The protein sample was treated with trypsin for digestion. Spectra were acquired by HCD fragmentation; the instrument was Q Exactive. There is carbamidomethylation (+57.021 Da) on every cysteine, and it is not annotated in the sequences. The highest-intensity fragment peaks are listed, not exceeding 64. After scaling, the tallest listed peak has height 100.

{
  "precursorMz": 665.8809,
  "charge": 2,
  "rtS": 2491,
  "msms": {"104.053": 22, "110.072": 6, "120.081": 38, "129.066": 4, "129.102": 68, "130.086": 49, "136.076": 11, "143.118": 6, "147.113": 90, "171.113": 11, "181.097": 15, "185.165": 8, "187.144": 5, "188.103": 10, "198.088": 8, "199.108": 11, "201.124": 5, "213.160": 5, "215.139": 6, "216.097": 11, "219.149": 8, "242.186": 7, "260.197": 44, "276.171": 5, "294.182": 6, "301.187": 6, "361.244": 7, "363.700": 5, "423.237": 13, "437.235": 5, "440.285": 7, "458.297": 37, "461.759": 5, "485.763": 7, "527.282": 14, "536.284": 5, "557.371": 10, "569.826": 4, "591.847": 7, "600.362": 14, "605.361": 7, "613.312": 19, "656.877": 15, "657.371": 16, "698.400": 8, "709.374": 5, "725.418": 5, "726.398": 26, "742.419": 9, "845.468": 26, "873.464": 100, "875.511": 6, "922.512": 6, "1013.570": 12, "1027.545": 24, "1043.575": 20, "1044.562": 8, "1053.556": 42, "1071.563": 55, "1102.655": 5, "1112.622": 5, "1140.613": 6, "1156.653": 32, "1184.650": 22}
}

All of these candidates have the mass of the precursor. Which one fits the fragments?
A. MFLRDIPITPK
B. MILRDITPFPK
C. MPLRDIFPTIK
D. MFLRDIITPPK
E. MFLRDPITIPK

Option C. Number of matched b and y ions: 6 for A, 4 for B, 16 for C, 3 for D and 6 for E.

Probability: 99%
Explained peaks: 104.053 = M immonium | 120.081 = F immonium | 129.102 = y1-H2O | 130.086 = y1-NH3 | 147.113 = y1 | 171.113 = internal-PT-CO | 181.097 = internal-PT-H2O | 187.144 = internal-TI-CO | 199.108 = internal-PT | 215.139 = internal-TI | 242.186 = y2-H2O | 260.197 = y2 | 294.182 = y5-H2O++ | 361.244 = y3 | 363.700 = b6++ | 437.235 = b7++ | 440.285 = y4-H2O | 458.297 = y4 | 485.763 = b8++ | 527.282 = b9-H2O++ | 536.284 = b9++ | 591.847 = y10-NH3++ | 600.362 = y10++ | 605.361 = y5 | 613.312 = b5 | 656.877 = p-H2O++ | 657.371 = p-NH3++ | 698.400 = a6 | 709.374 = b6-NH3 | 726.398 = b6 | 742.419 = internal-PLRDIF | 845.468 = a7 | 873.464 = b7 | 1043.575 = a9 | 1053.556 = b9-H2O | 1071.563 = b9 | 1102.655 = y9 | 1156.653 = a10 | 1184.650 = b10